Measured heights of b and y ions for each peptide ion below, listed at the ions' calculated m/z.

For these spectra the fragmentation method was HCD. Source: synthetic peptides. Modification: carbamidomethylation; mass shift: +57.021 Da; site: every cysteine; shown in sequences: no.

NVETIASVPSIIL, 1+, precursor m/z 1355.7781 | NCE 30
214.119 51 b(2)+
343.161 45 b(3)+
444.209 100 b(4)+
542.355 89 y(5)+
557.293 35 b(5)+
628.330 46 b(6)+
641.423 8 y(6)+
715.362 17 b(7)+

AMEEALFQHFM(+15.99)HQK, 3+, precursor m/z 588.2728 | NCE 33
147.113 21 y(1)+
203.085 73 b(2)+
275.171 19 y(2)+
332.127 13 b(3)+
412.230 23 y(3)+
422.200 12 y(6)++
461.170 7 b(4)+
486.229 7 y(7)++
532.207 2 b(5)+
559.266 15 y(4)+
559.764 54 y(8)++
602.776 2 b(10)++
616.306 37 y(9)++
651.824 62 y(10)++
706.334 23 y(5)+
716.346 50 y(11)++
780.867 100 y(12)++
843.393 33 y(6)+
846.387 12 y(13)++
971.452 13 y(7)+
1118.520 19 y(8)+
1204.546 2 b(10)+
1231.604 2 y(9)+

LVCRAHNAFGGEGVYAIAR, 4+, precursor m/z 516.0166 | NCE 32
175.119 19 y(1)+
180.124 1 y(3)++
213.160 3 b(2)+
215.642 2 y(4)++
246.156 17 y(2)+
297.174 14 y(5)++
359.240 50 y(3)+
369.197 3 b(6)++
376.191 1 b(10)+++
426.219 16 b(7)++
430.277 80 y(4)+
438.212 1 b(12)+++
461.737 31 b(8)++
529.292 3 b(4)+
535.272 15 b(9)++
563.782 17 b(10)++
592.293 29 b(11)++
593.341 94 y(5)+
600.329 4 b(5)+
656.814 26 b(12)++
685.325 100 b(13)++
692.409 2 y(6)+
734.859 16 b(14)++
737.388 10 b(6)+
749.430 3 y(7)+
816.391 3 b(15)++
851.430 6 b(7)+
922.468 7 b(8)+
1069.536 4 b(9)+
1126.557 1 b(10)+
1369.643 1 b(13)+

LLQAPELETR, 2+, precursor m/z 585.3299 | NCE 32
175.119 4 y(1)+
227.175 21 b(2)+
276.167 15 y(2)+
355.234 24 b(3)+
372.698 31 y(6)++
405.209 5 y(3)+
408.217 1 y(7)++
426.271 6 b(4)+
472.246 1 y(8)++
518.293 11 y(4)+
528.788 1 y(9)++
647.336 5 y(5)+
744.389 100 y(6)+
815.426 49 y(7)+
943.484 36 y(8)+
1056.568 2 y(9)+

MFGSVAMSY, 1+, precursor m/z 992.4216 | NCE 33
182.081 12 y(1)+
269.113 68 y(2)+
279.116 100 b(2)+
336.138 77 b(3)+
400.154 16 y(3)+
423.170 69 b(4)+
471.191 5 y(4)+
522.238 20 b(5)+
570.259 2 y(5)+
593.275 35 b(6)+
724.316 4 b(7)+

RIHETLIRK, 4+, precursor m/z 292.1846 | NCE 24
147.113 23 y(1)+
204.129 72 b(3)++
268.651 33 b(4)++
270.192 95 b(2)+
303.214 73 y(2)+
315.719 41 y(5)++
319.174 100 b(5)++
340.542 46 b(8)+++
407.251 56 b(3)+
416.298 63 y(3)+
529.382 59 y(4)+

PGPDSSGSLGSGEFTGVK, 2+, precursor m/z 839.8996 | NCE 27
147.113 22 y(1)+
155.081 13 b(2)+
246.181 8 y(2)+
303.203 22 y(3)+
367.161 67 b(4)+
404.250 18 y(4)+
454.193 13 b(5)+
541.225 13 b(6)+
551.319 22 y(5)+
598.247 6 b(7)+
685.279 11 b(8)+
737.383 15 y(7)+
762.862 100 y(16)++
791.373 54 y(17)++
798.363 25 b(9)+
824.415 15 y(8)+
855.384 9 b(10)+
881.436 71 y(9)+
942.416 6 b(11)+
994.520 26 y(10)+
1081.552 21 y(11)+
1128.480 15 b(13)+
1138.574 45 y(12)+
1225.606 34 y(13)+
1275.549 6 b(14)+
1312.638 50 y(14)+
1376.596 8 b(15)+
1427.665 9 y(15)+
1433.618 12 b(16)+
1532.686 10 b(17)+

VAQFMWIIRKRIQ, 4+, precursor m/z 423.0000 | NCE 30
147.076 14 y(1)+
171.113 8 b(2)+
299.171 25 b(3)+
407.275 13 y(6)++
446.240 10 b(4)+
463.817 45 y(7)++
556.856 100 y(8)++
622.376 25 y(9)++
695.911 42 y(10)++

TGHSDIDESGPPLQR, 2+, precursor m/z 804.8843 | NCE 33
159.076 2 b(2)+
175.119 33 y(1)+
296.135 83 b(3)+
303.178 10 y(2)+
383.167 29 b(4)+
498.194 43 b(5)+
513.314 10 y(4)+
610.367 39 y(5)+
611.278 21 b(6)+
667.389 53 y(6)+
725.850 88 y(13)++
754.421 54 y(7)+
855.348 13 b(8)+
883.463 66 y(8)+
942.380 6 b(9)+
998.490 96 y(9)+
1111.574 47 y(10)+
1226.601 62 y(11)+
1313.633 100 y(12)+

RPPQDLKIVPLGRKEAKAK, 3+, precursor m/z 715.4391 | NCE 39
147.113 41 y(1)+
218.150 25 y(2)+
254.161 16 b(2)+
418.243 7 b(7)++
474.785 25 b(8)++
524.319 10 b(9)++
549.343 16 y(10)++
594.299 100 b(5)+
707.383 55 b(6)+
835.478 40 b(7)+
887.542 10 y(8)+
948.562 13 b(8)+
964.084 19 b(17)++
1000.626 10 y(9)+
1047.631 14 b(9)+
1097.679 73 y(10)+
1196.747 16 y(11)+